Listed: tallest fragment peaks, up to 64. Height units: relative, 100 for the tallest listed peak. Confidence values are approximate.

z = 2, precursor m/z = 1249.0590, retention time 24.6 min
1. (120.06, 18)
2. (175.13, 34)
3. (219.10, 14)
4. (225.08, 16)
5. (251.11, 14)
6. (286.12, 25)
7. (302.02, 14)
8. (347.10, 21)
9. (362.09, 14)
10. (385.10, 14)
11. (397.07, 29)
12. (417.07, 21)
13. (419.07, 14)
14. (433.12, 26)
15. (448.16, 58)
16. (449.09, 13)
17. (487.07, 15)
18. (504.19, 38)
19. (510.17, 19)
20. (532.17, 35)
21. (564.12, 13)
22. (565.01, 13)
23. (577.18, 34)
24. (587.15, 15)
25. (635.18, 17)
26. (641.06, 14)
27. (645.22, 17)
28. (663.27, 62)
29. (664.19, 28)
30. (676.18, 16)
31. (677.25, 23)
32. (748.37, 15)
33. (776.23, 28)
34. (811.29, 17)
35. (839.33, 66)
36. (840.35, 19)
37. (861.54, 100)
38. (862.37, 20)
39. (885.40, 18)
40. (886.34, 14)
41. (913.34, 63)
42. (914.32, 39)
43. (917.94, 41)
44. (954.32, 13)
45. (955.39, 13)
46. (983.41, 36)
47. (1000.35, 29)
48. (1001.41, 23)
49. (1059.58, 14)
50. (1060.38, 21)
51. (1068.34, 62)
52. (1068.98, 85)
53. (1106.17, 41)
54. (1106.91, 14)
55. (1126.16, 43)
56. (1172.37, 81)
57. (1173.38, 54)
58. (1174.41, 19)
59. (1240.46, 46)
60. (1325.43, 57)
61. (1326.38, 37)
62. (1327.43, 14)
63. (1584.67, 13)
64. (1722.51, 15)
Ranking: {"FVDGLMIHSGDPC[+57.0215]NDYVETATR": "confident, 99%"}
Elemental formula: C106H161N29O37S2
Mass error: -0.6 ppm
Bond coverage: 17 of 21
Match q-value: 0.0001
Order taken from the database: F1-V2, G10-D11, P12-C13, A20-T21
Peaks accounted for: y1+ = 175.13 | y3+ = 347.10 | y4+ = 448.16 | y5+ = 577.18 | y6+ = 676.18 | y7+ = 839.33 | y8+ = 954.32 | y9+ = 1068.34 | y11+ = 1325.43 | y14+ = 1584.67 | y15++ = 861.54 | y16++ = 917.94 | y17++ = 983.41 | y19++ = 1068.98 | y20++ = 1126.16 | b3+ = 362.09 | b4+ = 419.07 | b5+ = 532.17 | b7+ = 776.23 | b8+ = 913.34 | b9+ = 1000.35 | b11+ = 1172.37 | y19-H2O++ = 1059.58 | b6-H2O+ = 645.22 | a2+ = 219.10 | a5+ = 504.19 | a6+ = 635.18 | a7+ = 748.37 | a8+ = 885.40 | b6+ or y11++ = 663.27 | y4+ isotope = 449.09 | y7+ isotope = 840.35 | b8+ isotope = 914.32 | b9+ isotope = 1001.41 | b11+ isotope = 1173.38 | y11+ isotope = 1326.38

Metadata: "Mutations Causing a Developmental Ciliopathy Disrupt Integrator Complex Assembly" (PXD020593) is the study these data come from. Organisms in this study: Drosophila melanogaster and Homo sapiens. Nuclear extracts, anti-FLAG agarose immunoprecipitation, S-Trap digestion with trypsin; nanoLC-MS/MS on C18 PepMap column, Orbitrap Fusion, positive mode top-speed DDA with ion-trap CID MS/MS, label free. The sample was digested using trypsin. The measurements were made on Orbitrap Fusion. Fragments were measured at unit resolution, so match them within 0.5 m/z.